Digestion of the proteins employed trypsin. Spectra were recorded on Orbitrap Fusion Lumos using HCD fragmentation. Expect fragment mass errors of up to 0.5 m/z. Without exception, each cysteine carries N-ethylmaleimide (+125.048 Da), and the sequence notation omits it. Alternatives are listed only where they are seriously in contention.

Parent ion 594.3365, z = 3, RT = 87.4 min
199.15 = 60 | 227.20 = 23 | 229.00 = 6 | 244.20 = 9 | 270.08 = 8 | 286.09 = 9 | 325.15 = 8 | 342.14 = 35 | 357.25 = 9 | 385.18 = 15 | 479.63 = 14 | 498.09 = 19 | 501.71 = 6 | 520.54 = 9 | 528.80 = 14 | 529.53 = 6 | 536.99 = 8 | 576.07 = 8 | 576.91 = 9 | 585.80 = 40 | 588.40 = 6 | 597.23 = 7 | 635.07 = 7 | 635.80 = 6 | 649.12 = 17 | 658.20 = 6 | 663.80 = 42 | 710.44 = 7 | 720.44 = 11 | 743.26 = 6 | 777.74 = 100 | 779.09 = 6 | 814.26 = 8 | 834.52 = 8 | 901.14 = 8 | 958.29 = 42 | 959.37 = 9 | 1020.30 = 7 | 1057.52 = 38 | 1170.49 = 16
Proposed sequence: LIDLGVIVGSGYHVNPK, very high, 99%
Mods: none; Chemical formula: C82H133N21O23; Explained intensity: 74%; Bond coverage: 11 of 16; Order taken from the database: G9-S10, G11-H13, V14-N15, P16-K17
Labelled peaks:
| m/z | ion |
|---|---|
| 199.15 | a2 |
| 227.20 | b2 |
| 229.00 | y4++ |
| 244.20 | y2 |
| 342.14 | b3 |
| 479.63 | y9++ |
| 520.54 | y10-H2O++ or y10-NH3++ |
| 529.53 | y10++ |
| 576.91 | y11-H2O++ |
| 585.80 | y11++ |
| 588.40 | precursor-H2O+++ |
| 635.80 | y12++ |
| 663.80 | y13++ |
| 720.44 | y14++ |
| 777.74 | y15++ |
| 814.26 | y7 |
| 834.52 | y16++ |
| 958.29 | y9 |
| 959.37 | y9 iso1 |
| 1057.52 | y10 |
| 1170.49 | y11 |